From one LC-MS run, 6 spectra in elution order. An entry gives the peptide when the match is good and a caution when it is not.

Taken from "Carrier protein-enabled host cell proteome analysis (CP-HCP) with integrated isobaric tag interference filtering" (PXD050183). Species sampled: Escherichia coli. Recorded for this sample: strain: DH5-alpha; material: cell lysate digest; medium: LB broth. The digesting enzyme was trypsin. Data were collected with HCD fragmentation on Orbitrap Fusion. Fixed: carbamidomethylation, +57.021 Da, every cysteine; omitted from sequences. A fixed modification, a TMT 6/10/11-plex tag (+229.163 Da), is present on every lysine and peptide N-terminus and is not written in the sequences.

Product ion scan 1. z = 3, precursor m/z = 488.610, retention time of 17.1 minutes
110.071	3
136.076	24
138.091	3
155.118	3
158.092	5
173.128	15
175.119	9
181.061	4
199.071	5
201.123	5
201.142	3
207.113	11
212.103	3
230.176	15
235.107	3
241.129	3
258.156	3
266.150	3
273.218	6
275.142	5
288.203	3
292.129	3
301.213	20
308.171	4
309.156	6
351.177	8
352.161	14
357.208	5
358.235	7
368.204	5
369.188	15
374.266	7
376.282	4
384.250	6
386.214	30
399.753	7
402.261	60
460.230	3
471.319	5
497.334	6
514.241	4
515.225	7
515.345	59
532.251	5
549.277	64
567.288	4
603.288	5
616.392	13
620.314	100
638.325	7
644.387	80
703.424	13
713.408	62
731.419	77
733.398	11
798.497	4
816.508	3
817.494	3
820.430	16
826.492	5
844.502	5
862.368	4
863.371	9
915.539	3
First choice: ATLESIAYQT(-18.01)R
Confidence in the match: fairly confident
Calculated monoisotopic mass: 1462.7983 Da; Matched intensity: 63%; Cleavages seen: 7 of 10; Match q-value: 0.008; Observed mass: 1462.808 Da
Assigned peaks: y1 at 175.119 | y2 at 258.156 | y3 at 386.214 | y4 at 549.277 | y4^2+ at 275.142 | y5 at 620.314 | y6 at 733.398 | y7 at 820.430 | b4 at 644.387 | b5 at 731.419 | b6 at 844.502 | b7 at 915.539 | y1-NH3 at 158.092 | y2-NH3 at 241.129 | y3-H2O at 368.204 | y3-NH3 at 369.188 | y4-NH3 at 532.251 | y5-NH3 at 603.288 | b5-H2O at 713.408 | b6-H2O at 826.492 | a6 at 816.508 | internal SI-CO at 173.128 | internal SI at 201.123 | internal AY-CO at 207.113 | internal QT(-18.01) at 212.103 | internal AY at 235.107 | internal YQ at 292.129 | imm. Y at 136.076

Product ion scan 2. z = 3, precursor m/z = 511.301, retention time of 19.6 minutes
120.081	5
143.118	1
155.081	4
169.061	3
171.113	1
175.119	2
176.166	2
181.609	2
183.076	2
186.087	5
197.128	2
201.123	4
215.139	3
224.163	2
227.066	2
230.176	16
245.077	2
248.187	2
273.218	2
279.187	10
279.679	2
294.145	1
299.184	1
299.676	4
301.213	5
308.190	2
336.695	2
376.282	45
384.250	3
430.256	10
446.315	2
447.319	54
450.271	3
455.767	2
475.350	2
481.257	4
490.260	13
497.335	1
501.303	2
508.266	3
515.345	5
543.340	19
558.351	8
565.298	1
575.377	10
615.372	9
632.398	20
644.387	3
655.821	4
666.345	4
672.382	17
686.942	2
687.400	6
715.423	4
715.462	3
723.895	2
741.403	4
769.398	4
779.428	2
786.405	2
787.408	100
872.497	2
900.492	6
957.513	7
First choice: AT(+27.99)LEDLGQAK
Confidence in the match: fairly confident
Calculated monoisotopic mass: 1530.8659 Da; Matched intensity: 69%; Cleavages seen: 9 of 9; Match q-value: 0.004; Observed mass: 1530.881 Da
Assigned peaks: y1 at 376.282 | y2 at 447.319 | y2^2+ at 224.163 | y3 at 575.377 | y4 at 632.398 | b1 at 301.213 | b2 at 430.256 | b3 at 543.340 | b4 at 672.382 | b5 at 787.408 | b6 at 900.492 | b7 at 957.513 | y3-NH3 at 558.351 | y3-NH3^2+ at 279.679 | y4-NH3 at 615.372 | y4-NH3^2+ at 308.190 | b5-H2O at 769.398 | a1 at 273.218 | a3 at 515.345 | a4 at 644.387 | a6 at 872.497

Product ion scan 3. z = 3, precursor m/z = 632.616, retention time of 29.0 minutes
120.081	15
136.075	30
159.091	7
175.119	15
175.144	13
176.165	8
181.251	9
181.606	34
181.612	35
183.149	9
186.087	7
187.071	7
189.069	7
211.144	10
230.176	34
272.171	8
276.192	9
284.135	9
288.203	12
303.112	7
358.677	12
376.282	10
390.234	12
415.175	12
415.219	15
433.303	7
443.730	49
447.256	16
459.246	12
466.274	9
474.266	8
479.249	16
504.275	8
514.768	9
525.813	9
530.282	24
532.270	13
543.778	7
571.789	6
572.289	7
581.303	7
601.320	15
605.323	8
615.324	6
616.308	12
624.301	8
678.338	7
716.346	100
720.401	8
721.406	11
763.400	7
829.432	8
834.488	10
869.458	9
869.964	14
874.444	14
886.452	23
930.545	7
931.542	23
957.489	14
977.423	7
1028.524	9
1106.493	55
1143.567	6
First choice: NDAADLGAAGGMGGMGGMGG
Confidence in the match: fairly confident
Calculated monoisotopic mass: 1894.8175 Da; Matched intensity: 23%; Cleavages seen: 8 of 19; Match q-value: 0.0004; Observed mass: 1894.826 Da
Assigned peaks: b2 at 459.246 | b3 at 530.282 | b4 at 601.320 | b5 at 716.346 | b6 at 829.432 | b7 at 886.452 | b8 at 957.489 | b9 at 1028.524 | y4-H2O at 303.112 | internal AGG at 186.087

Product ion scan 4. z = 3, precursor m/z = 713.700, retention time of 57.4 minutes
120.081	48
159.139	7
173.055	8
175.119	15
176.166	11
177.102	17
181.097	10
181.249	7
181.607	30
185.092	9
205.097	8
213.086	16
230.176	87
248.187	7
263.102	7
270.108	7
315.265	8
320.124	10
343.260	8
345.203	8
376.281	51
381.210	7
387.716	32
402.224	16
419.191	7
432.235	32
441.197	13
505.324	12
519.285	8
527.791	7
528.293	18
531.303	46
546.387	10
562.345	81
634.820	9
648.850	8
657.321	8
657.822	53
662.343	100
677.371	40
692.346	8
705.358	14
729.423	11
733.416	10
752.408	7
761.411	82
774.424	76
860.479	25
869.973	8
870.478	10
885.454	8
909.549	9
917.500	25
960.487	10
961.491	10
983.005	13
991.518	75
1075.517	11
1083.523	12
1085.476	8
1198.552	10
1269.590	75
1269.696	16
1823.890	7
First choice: SDVMVVGFDGT(+27.99)PDGEK
Confidence in the match: fairly confident
Calculated monoisotopic mass: 2138.0607 Da; Matched intensity: 55%; Cleavages seen: 13 of 15; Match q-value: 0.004; Observed mass: 2138.078 Da
Assigned peaks: y1 at 376.281 | y2 at 505.324 | y3 at 562.345 | y4 at 677.371 | y5 at 774.424 | y5^2+ at 387.716 | y7 at 960.487 | y8 at 1075.517 | b2 at 432.235 | b3 at 531.303 | b4 at 662.343 | b5 at 761.411 | b6 at 860.479 | b7 at 917.500 | y6-H2O at 885.454 | a5 at 733.416 | internal DG at 173.055 | internal GF-CO at 177.102 | internal PD-CO at 185.092 | internal GF at 205.097 | internal PD at 213.086 | internal FD at 263.102 | internal PDG at 270.108 | internal GFD at 320.124 | imm. F at 120.081 | y7 13C at 961.491

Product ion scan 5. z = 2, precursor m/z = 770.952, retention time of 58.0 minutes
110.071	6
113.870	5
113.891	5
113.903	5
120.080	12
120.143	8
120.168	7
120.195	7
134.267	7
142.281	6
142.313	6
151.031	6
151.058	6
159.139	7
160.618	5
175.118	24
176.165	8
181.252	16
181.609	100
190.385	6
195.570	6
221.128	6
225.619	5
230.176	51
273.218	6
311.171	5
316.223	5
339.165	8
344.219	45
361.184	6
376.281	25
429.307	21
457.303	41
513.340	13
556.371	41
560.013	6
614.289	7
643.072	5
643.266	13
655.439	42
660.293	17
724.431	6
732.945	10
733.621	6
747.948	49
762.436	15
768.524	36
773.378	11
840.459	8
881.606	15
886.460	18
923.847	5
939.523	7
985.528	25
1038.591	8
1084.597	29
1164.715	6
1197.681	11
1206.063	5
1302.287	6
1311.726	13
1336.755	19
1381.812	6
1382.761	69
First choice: NIVVILPSS(+27.99)GER
Confidence in the match: tentative
Other possibilities: NIVVILPS(+27.99)SGER (tentative)
The fragments leave the site open.
Observed mass: 1539.889 Da
Assigned peaks under the best match: y1 at 175.118 | y3 at 361.184 | y6 at 660.293 | y7 at 773.378 | y8 at 886.460 | y9 at 985.528 | y10 at 1084.597 | y11 at 1197.681 | b1 at 344.219 | b2 at 457.303 | b3 at 556.371 | b4 at 655.439 | b5 at 768.524 | b6 at 881.606 | y6-NH3 at 643.266 | a1 at 316.223 | a2 at 429.307 | prec-NH3^2+ at 762.436

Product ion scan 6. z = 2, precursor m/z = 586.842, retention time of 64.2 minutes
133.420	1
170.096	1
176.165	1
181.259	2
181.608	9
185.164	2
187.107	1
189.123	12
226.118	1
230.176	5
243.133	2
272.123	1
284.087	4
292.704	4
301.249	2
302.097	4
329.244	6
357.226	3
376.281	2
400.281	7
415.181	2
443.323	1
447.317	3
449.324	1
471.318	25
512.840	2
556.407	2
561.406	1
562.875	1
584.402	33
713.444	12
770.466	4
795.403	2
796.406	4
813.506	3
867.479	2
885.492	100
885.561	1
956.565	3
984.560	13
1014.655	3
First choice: VAALEGDVLG
Confidence in the match: confident
Calculated monoisotopic mass: 1171.6651 Da; Matched intensity: 77%; Cleavages seen: 8 of 9; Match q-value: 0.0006; Observed mass: 1171.669 Da
Assigned peaks: y2 at 189.123 | b1 at 329.244 | b2 at 400.281 | b3 at 471.318 | b4 at 584.402 | b5 at 713.444 | b6 at 770.466 | b7 at 885.492 | b8 at 984.560 | b7-H2O at 867.479 | a1 at 301.249 | a3 at 443.323 | a4 at 556.407 | a8 at 956.565